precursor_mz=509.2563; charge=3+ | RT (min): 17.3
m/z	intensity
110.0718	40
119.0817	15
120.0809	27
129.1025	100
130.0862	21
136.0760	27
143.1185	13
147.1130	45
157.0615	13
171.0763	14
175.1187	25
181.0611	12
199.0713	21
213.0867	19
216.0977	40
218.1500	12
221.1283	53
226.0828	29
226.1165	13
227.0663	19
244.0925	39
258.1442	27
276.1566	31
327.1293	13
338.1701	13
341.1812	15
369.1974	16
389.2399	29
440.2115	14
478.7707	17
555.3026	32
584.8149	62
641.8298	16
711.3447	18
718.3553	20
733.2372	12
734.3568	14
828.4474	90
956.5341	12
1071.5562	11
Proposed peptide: NENPDKPDNIIEK (prob. 0.99)
Modified residues: none
Matched intensity: 61%
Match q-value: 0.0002
Source protein: Elongation factor Ts (tsf, B0MDL8)
Residues the ladder does not order: N1-E2, P7-I10
Fragment annotation: 129.10 y1-H2O | 130.09 y1-NH3 | 147.11 y1 | 213.09 internal PD | 216.10 a2 | 226.08 b2-H2O | 227.07 b2-NH3 | 244.09 b2 | 258.14 y2-H2O | 276.16 y2 | 327.13 internal NPD | 341.18 internal PDK | 389.24 y3 | 440.21 internal PDNI | 478.77 y8++ | 584.81 y10++ | 641.83 y11++ | 828.45 y7 | 956.53 y8 | 1071.56 y9

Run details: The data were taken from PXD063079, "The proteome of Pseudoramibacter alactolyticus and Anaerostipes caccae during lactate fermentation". Species listed for the study: Anaerostipes caccae and Pseudoramibacter alactolyticus. Proteomics of the chain-elongating bacteria Pseudoramibacter alactolyticus and Anaerostipes caccae grown on lactate with added acetate. For P. alactolyticus, the effect of leaving out acetate on the soluble proteome was also tested by comparing cultures grown on lactate with and without acetate. Digestion was done with trypsin. Data were collected with HCD fragmentation on Q Exactive.